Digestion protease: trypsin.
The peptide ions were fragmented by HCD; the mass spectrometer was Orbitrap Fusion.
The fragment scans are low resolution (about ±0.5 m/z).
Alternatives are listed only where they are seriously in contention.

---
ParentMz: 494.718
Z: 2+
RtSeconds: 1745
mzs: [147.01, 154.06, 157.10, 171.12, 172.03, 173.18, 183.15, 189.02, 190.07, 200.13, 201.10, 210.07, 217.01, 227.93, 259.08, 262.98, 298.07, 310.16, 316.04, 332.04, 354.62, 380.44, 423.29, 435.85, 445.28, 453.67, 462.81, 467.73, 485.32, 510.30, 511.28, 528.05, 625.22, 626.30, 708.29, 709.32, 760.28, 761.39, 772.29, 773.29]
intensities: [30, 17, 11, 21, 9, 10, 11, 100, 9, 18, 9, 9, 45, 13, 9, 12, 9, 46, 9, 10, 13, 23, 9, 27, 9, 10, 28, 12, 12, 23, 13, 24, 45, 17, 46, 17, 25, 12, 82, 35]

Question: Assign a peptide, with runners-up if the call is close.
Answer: SEM(+15.99)DSLYK, very high

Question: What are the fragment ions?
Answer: 189.02 -> a2; 772.29 -> y6; 310.16 -> y2; 217.01 -> b2; 625.22 -> y5; 773.29 -> y6+i; 147.01 -> y1; 510.30 -> y4; 626.30 -> y5+i; 423.29 -> y3

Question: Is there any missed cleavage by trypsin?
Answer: No, none.